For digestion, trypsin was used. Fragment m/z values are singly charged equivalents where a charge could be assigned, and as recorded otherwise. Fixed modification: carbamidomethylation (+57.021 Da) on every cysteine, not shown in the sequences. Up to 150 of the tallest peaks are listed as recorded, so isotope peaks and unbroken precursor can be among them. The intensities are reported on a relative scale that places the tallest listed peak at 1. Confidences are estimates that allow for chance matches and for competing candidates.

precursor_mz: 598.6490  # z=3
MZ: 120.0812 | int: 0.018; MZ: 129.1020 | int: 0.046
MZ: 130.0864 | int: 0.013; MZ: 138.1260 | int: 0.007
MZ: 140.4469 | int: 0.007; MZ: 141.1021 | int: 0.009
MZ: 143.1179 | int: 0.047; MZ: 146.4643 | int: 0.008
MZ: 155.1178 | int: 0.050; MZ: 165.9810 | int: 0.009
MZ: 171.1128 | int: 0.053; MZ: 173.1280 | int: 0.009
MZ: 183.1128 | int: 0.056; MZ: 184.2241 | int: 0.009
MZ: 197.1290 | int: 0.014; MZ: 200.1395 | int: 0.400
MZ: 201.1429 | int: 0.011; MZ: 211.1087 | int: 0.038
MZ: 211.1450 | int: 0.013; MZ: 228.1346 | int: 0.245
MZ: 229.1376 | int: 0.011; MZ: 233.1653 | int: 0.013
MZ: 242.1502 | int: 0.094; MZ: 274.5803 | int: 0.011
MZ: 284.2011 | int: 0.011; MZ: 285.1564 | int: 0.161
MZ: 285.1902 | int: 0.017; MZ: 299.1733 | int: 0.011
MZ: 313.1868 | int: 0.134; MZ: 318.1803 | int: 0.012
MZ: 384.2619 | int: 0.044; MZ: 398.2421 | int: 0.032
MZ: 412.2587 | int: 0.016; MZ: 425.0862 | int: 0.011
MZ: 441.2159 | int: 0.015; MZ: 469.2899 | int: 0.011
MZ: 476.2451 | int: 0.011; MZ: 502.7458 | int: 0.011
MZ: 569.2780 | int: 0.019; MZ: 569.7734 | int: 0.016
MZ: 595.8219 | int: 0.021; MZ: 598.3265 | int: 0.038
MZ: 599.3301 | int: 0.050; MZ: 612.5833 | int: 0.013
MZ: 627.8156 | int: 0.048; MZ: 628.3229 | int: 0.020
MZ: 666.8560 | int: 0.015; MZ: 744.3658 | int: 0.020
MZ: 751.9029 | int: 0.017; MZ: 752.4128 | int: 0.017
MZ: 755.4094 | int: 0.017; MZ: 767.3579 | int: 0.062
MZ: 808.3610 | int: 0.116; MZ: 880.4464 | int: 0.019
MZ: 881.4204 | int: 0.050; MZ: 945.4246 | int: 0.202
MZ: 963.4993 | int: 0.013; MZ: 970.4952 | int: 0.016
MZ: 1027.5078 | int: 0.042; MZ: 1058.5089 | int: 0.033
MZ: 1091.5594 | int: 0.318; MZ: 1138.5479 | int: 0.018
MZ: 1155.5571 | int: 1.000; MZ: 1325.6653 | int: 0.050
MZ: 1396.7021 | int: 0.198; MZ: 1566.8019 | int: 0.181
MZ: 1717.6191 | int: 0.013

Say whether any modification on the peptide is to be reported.
Yes, it bears oxidation on M13.

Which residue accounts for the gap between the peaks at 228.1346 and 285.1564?
Here the gap is 57.0218, a match for glycine (G) with its residue mass of 57.0215.

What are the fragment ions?
  476.2451 y4
  808.3610 y7
  945.4246 y8
  1058.5089 y9
  1155.5571 y10
  627.8156 y11++
  1325.6653 y12
  1396.7021 y13
  755.4094 y14++
  1566.8019 y15
  228.1346 b2
  285.1564 b3
  398.2421 b4
  129.1020 y1-H2O
  130.0864 y1-NH3
  744.3658 y7-CH4SO
  881.4204 y8-CH4SO
  1091.5594 y10-CH4SO
  1138.5479 y10-NH3
  569.2780 y10-H2O++
  595.8219 y11-CH4SO++
  211.1087 b2-NH3
  200.1395 a2
  143.1179 internal LG-CO
  171.1128 internal LG
  197.1290 internal VP
  211.1450 internal PL
  242.1502 internal GLA
  313.1868 internal GLAA
  201.1429 a2 M+1
  229.1376 b2 M+1
  628.3229 y11++ M+1

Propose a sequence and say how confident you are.
NLGLAAVPLHGQM[+15.9949]SQNK (0.99)

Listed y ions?
y4, y7, y8, y9, y10, y11, y12, y13, y14 and y15.

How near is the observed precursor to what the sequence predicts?
The m/z calculates to 598.6491, so the error is -0.1 ppm.

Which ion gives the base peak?
m/z 1155.5571 is assigned as y10, that is, the last 10 residues (PLHGQMSQNK), charge 1+.

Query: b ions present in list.
b2, b3 and b4.